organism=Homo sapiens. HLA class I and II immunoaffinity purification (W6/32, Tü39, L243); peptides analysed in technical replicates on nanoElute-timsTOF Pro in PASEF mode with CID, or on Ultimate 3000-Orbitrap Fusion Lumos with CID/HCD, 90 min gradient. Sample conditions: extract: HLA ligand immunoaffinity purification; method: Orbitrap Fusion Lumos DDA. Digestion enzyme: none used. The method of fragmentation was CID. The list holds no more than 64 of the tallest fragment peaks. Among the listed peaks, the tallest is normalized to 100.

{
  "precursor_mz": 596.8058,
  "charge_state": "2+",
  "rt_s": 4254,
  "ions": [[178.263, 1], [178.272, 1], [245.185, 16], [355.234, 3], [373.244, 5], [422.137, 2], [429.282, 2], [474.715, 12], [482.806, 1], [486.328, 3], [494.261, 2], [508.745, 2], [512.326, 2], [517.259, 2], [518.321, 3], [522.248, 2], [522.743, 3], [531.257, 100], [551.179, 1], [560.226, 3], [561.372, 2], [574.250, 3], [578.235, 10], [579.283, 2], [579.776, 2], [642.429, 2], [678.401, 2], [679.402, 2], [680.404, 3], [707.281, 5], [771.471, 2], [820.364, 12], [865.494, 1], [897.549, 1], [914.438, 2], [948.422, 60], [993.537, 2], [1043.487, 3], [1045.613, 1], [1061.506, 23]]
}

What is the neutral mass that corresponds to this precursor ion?
1191.597 Da, found by subtracting 1.00728 from the m/z and multiplying the difference by 2.

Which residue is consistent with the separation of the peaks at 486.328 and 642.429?
The difference is 156.101, which corresponds to arginine (R), residue mass 156.101.

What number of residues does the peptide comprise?
Number of residues: 9.

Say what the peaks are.
245.185 -> y2 | 373.244 -> y3 | 486.328 -> y4 | 642.429 -> y5 | 771.471 -> y6 | 422.137 -> b3 | 551.179 -> b4 | 707.281 -> b5 | 820.364 -> b6 | 948.422 -> b7 | 474.715 -> b7^2 | 1061.506 -> b8 | 531.257 -> b8^2 | 355.234 -> y3-H2O | 1043.487 -> b8-H2O | 522.248 -> b8-H2O^2 | 522.743 -> b8-NH3^2

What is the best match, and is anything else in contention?
(-17.03)-QYM(+15.99)ERLQLL, probability 0.99

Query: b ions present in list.
b3, b4, b5, b6, b7 and b8.

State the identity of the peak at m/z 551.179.
m/z 551.179 = b4; the first 4 residues (QYME), charge 1+.